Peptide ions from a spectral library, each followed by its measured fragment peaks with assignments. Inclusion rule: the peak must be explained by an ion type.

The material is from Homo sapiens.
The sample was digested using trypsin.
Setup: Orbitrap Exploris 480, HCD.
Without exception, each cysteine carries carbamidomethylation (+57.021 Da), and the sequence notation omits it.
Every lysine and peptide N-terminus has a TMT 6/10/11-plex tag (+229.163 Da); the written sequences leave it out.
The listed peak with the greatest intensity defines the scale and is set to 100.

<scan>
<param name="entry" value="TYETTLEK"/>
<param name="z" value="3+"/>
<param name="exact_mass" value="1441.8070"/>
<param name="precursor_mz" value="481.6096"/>
<mz>136.076 187.143 215.140 230.170 244.156 303.222 331.216 376.275 466.285 487.308 494.280 505.316 595.328 618.396 623.322 706.365 724.376 807.408 825.422</mz>
<intensity>10 12 7 32 5 6 22 75 7 13 48 100 17 25 49 34 25 13 15</intensity>
<ion>"Y immonium" "internal-TL-CO" "internal-TL" "intact tag" "y2-H2O(2+)" "a1" "b1" "y1" "a2" "y2-H2O" "b2" "y2" "a3" "y3" "b3" "b4-H2O" "b4" "b5-H2O" "b5"</ion>
</scan>
Estimated probability: 99%